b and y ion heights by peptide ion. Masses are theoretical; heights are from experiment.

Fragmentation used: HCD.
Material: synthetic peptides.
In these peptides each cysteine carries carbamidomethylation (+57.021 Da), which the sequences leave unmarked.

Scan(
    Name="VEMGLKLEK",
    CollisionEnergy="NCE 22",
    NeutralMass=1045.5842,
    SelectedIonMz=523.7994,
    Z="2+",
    masses=[147.11, 229.12, 276.16, 360.16, 389.24, 409.74, 474.27, 517.33, 530.26, 630.42, 658.36, 687.44, 771.44, 818.48, 900.49, 947.52],
    heights=[13, 77, 2, 4, 5, 61, 33, 7, 5, 4, 2, 32, 5, 100, 17, 11],
    ann=["y1", "b2", "y2", "b3", "y3", "y7++", "y8++", "y4", "b5", "y5", "b6", "y6", "b7", "y7", "b8", "y8"]
)

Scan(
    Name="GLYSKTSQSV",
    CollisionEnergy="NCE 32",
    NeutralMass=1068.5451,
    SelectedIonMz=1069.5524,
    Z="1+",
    masses=[171.11, 333.18, 334.18, 420.21, 421.21, 521.26, 549.30, 649.35, 650.35, 736.38, 737.38, 865.44, 899.45, 952.47, 1012.53],
    heights=[13, 3, 49, 2, 59, 4, 32, 45, 100, 51, 35, 49, 23, 21, 2],
    ann=["b2", "y3", "b3", "y4", "b4", "y5", "b5", "y6", "b6", "y7", "b7", "b8", "y8", "b9", "y9"]
)

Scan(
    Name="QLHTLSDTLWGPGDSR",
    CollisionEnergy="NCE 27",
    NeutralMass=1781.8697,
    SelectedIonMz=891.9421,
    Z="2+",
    masses=[175.12, 262.15, 379.21, 480.26, 531.25, 588.27, 593.34, 680.37, 771.37, 774.35, 887.44, 988.48, 1009.53, 1103.51, 1190.54, 1303.63, 1404.68, 1541.73],
    heights=[9, 54, 30, 14, 17, 52, 14, 7, 100, 39, 8, 29, 8, 20, 61, 39, 50, 16],
    ann=["y1", "y2", "b3", "b4", "y5", "y6", "b5", "b6", "y14++", "y7", "y8", "y9", "b9", "y10", "y11", "y12", "y13", "y14"]
)

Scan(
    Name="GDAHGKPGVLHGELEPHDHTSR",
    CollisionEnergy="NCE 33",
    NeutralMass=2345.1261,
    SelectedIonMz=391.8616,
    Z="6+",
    masses=[173.06, 175.12, 182.10, 250.63, 262.15, 283.80, 308.15, 357.19, 363.20, 376.68, 381.15, 419.21, 425.20, 466.75, 472.22, 500.26, 535.28, 546.27, 561.94, 563.79, 615.28, 628.31, 639.30, 707.83, 752.34, 849.40, 932.49],
    heights=[16, 33, 4, 15, 33, 15, 12, 14, 49, 74, 15, 8, 100, 8, 17, 76, 14, 6, 8, 7, 55, 14, 18, 7, 13, 33, 8],
    ann=["b2", "y1", "y3++", "y4++", "y2", "y7+++", "y5++", "b11+++", "y3", "y6++", "b4", "b13+++", "y7++", "b10++", "y12+++", "y4", "b11++", "y9++", "y15+++", "b12++", "y5", "b13++", "y11++", "y12++", "y6", "y7", "b10"]
)

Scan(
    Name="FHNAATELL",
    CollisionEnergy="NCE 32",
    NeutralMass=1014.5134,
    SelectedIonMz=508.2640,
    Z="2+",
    masses=[132.10, 245.19, 285.13, 321.65, 386.17, 399.18, 470.21, 541.25, 642.30, 771.34, 884.43],
    heights=[78, 42, 43, 4, 3, 25, 36, 49, 28, 100, 17],
    ann=["y1", "y2", "b2", "b6++", "b7++", "b3", "b4", "b5", "b6", "b7", "b8"]
)

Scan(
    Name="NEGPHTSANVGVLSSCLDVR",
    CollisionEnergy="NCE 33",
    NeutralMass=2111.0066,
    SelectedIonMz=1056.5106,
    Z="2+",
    masses=[175.12, 244.09, 274.19, 389.21, 535.23, 636.27, 723.31, 749.36, 794.34, 836.39, 857.93, 906.46, 908.39, 934.97, 949.48, 999.49, 1007.45, 1064.48, 1105.57, 1163.54, 1204.64, 1276.63, 1318.68, 1389.72, 1476.75, 1577.80],
    heights=[18, 5, 100, 6, 21, 18, 6, 12, 6, 23, 14, 22, 13, 27, 23, 4, 23, 6, 45, 15, 15, 5, 27, 16, 34, 21],
    ann=["y1", "b2", "y2", "y3", "b5", "b6", "b7", "y6", "b8", "y7", "y16++", "y17++", "b9", "y18++", "y8", "y19++", "b10", "b11", "y10", "b12", "y11", "b13", "y12", "y13", "y14", "y15"]
)

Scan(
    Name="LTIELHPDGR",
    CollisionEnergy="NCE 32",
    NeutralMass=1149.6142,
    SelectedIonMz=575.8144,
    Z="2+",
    masses=[175.12, 215.14, 232.14, 291.14, 328.22, 347.17, 347.69, 412.21, 444.22, 457.27, 468.75, 519.27, 570.35, 581.28, 694.36, 707.41, 804.46, 823.41, 919.49, 936.49, 976.51, 1037.54],
    heights=[3, 38, 72, 16, 4, 7, 10, 12, 100, 23, 35, 27, 4, 69, 42, 9, 1, 46, 6, 29, 1, 6],
    ann=["y1", "b2", "y2", "y5++", "b3", "y3", "y6++", "y7++", "y4", "b4", "y8++", "y9++", "b5", "y5", "y6", "b6", "b7", "y7", "b8", "y8", "b9", "y9"]
)

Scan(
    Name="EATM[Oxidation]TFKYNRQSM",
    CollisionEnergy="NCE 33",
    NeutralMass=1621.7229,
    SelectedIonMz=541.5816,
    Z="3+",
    masses=[150.06, 201.09, 237.09, 463.73, 521.25, 537.26, 587.79, 629.80, 635.29, 661.30, 711.83, 747.35, 798.36, 926.45, 1073.52, 1174.57],
    heights=[37, 11, 14, 56, 14, 49, 84, 27, 53, 64, 59, 15, 100, 36, 14, 7],
    ann=["y1", "b2", "y2", "y7++", "y4", "y8++", "y9++", "b10++", "y5", "y10++", "y11++", "y12++", "y6", "y7", "y8", "y9"]
)